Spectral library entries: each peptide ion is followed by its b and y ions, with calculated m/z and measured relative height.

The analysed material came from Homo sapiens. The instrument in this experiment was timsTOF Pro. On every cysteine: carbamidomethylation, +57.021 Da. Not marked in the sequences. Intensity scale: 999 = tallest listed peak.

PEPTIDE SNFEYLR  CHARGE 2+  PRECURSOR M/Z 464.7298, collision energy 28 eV
202.082 ... 223 [b2]
288.203 ... 340 [y2]
349.151 ... 301 [b3]
451.266 ... 592 [y3]
580.309 ... 485 [y4]
641.257 ... 255 [b5]
727.377 ... 999 [y5]
841.420 ... 223 [y6]

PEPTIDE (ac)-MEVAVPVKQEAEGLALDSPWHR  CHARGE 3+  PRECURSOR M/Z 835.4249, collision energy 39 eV
298.159 ... 520 [y4(2+)]
303.101 ... 598 [b2]
312.178 ... 162 [y2]
341.675 ... 387 [y5(2+)]
402.169 ... 563 [b3]
455.730 ... 141 [y7(2+)]
473.206 ... 999 [b4]
498.257 ... 725 [y3]
547.791 ... 711 [y9(2+)]
572.275 ... 978 [b5]
577.300 ... 542 [b10(2+)]
595.310 ... 844 [y4]
612.818 ... 380 [b11(2+)]
682.342 ... 500 [y5]
705.850 ... 492 [b13(2+)]
797.369 ... 661 [y6]
797.911 ... 359 [b15(2+)]
804.892 ... 514 [y14(2+)]
910.453 ... 155 [y7]
918.474 ... 324 [y16(2+)]
967.000 ... 373 [y17(2+)]
981.490 ... 324 [y8]
1016.534 ... 345 [y18(2+)]
1052.053 ... 464 [y19(2+)]
1094.574 ... 70 [y9]
1101.587 ... 676 [y20(2+)]
1151.596 ... 239 [y10]
1153.592 ... 359 [b10]
1224.629 ... 359 [b11]
1351.675 ... 514 [y12]
1608.776 ... 225 [y14]

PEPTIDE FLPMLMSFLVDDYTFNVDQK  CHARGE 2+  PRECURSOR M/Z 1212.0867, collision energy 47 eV
390.198 ... 999 [y3]
489.267 ... 252 [y4]
603.310 ... 820 [y5]
733.378 ... 599 [b6]
851.426 ... 379 [y7]
1014.489 ... 579 [y8]
1244.543 ... 473 [y10]
1343.611 ... 400 [y11]
1603.764 ... 505 [y13]

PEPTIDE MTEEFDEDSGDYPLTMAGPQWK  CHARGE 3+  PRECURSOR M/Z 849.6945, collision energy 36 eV
333.192 ... 603 [y2]
362.138 ... 999 [b3]
491.181 ... 945 [b4]
516.271 ... 583 [y9(2+)]
558.303 ... 134 [y4]
564.797 ... 945 [y10(2+)]
615.325 ... 885 [y5]
638.249 ... 496 [b5]
646.329 ... 711 [y11(2+)]
686.362 ... 704 [y6]
753.276 ... 510 [b6]
817.403 ... 577 [y7]
882.319 ... 429 [b7]
918.450 ... 349 [y8]
997.346 ... 865 [b8]
1031.534 ... 148 [y9]
1128.587 ... 315 [y10]
1256.426 ... 208 [b11]
1419.489 ... 315 [b12]

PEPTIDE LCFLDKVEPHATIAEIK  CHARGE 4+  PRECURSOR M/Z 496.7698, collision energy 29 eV
260.197 ... 999 [y2]
274.122 ... 598 [b2]
287.184 ... 607 [y5(2+)]
389.239 ... 401 [y3]
421.190 ... 551 [b3]
441.756 ... 961 [y8(2+)]
460.277 ... 588 [y4]
490.282 ... 738 [y9(2+)]
503.257 ... 831 [b8(2+)]
573.361 ... 430 [y5]
674.408 ... 420 [y6]
706.356 ... 803 [b12(2+)]
725.899 ... 934 [y13(2+)]
745.445 ... 681 [y7]
782.441 ... 654 [y14(2+)]
855.975 ... 738 [y15(2+)]
882.504 ... 411 [y8]
979.557 ... 252 [y9]
1005.507 ... 280 [b8]
1108.600 ... 448 [y10]

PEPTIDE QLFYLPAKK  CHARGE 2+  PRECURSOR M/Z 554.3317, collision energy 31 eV
275.208 ... 430 [y2]
389.218 ... 582 [b3]
443.298 ... 999 [y4]
556.382 ... 562 [y5]
719.445 ... 437 [y6]
866.513 ... 437 [y7]
979.598 ... 549 [y8]

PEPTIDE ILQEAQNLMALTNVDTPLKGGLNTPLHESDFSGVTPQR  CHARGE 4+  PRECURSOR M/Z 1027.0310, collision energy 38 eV
355.234 ... 583 [b3]
400.230 ... 699 [y3]
484.277 ... 548 [b4]
555.314 ... 221 [b5]
680.318 ... 734 [y12(2+)]
683.372 ... 566 [b6]
797.415 ... 707 [b7]
910.499 ... 654 [b8]
1006.495 ... 610 [y9]
1041.540 ... 424 [b9]
1112.577 ... 407 [b10]
1268.676 ... 999 [b24(2+)]
1283.648 ... 424 [y24(2+)]

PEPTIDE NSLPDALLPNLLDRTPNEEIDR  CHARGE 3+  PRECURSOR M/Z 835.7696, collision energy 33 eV
202.082 ... 540 [b2]
315.166 ... 966 [b3]
412.219 ... 442 [b4]
598.283 ... 999 [b6]
711.367 ... 401 [b7]
841.429 ... 270 [y14(2+)]
897.971 ... 622 [y15(2+)]
954.513 ... 786 [y16(2+)]
990.031 ... 581 [y17(2+)]
1096.071 ... 786 [y19(2+)]
1108.582 ... 270 [b20(2+)]

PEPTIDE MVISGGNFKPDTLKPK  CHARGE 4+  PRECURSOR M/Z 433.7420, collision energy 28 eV
372.261 ... 341 [y3]
463.787 ... 796 [y8(2+)]
485.345 ... 371 [y4]
586.392 ... 317 [y5]
694.880 ... 999 [y13(2+)]
798.472 ... 395 [y7]
806.387 ... 317 [b8]
926.567 ... 365 [y8]

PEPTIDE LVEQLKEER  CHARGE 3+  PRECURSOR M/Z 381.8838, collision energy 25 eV
281.153 ... 507 [y4(2+)]
304.162 ... 812 [y2]
337.695 ... 656 [y5(2+)]
433.204 ... 882 [y3]
466.246 ... 976 [y7(2+)]
515.780 ... 671 [y8(2+)]
561.299 ... 835 [y4]
674.383 ... 765 [y5]
802.442 ... 999 [y6]
931.484 ... 718 [y7]

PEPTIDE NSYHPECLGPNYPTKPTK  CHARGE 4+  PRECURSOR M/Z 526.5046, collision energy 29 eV
248.160 ... 502 [y2]
300.132 ... 436 [b5(2+)]
345.213 ... 304 [y3]
473.308 ... 475 [y4]
501.211 ... 409 [b8(2+)]
502.204 ... 138 [b4]
523.287 ... 607 [y9(2+)]
551.798 ... 679 [y10(2+)]
574.356 ... 486 [y5]
608.340 ... 579 [y11(2+)]
671.409 ... 999 [y6]
688.356 ... 281 [y12(2+)]
834.472 ... 210 [y7]
888.331 ... 281 [b7]
948.515 ... 292 [y8]
1001.415 ... 248 [b8]
1045.568 ... 469 [y9]
1058.436 ... 138 [b9]
1102.589 ... 342 [y10]

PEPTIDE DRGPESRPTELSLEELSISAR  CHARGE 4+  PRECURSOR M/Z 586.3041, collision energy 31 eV
323.698 ... 723 [y6(2+)]
333.188 ... 355 [y3]
446.272 ... 61 [y4]
533.304 ... 999 [y5]
555.252 ... 368 [b5]
563.268 ... 417 [b10(2+)]
646.388 ... 472 [y6]
663.326 ... 527 [b12(2+)]
719.868 ... 595 [b13(2+)]
775.431 ... 509 [y7]
784.389 ... 478 [b14(2+)]
848.910 ... 533 [b15(2+)]
904.473 ... 570 [y8]
905.453 ... 558 [b16(2+)]
948.969 ... 913 [b17(2+)]
1005.511 ... 600 [b18(2+)]
1017.557 ... 55 [y9]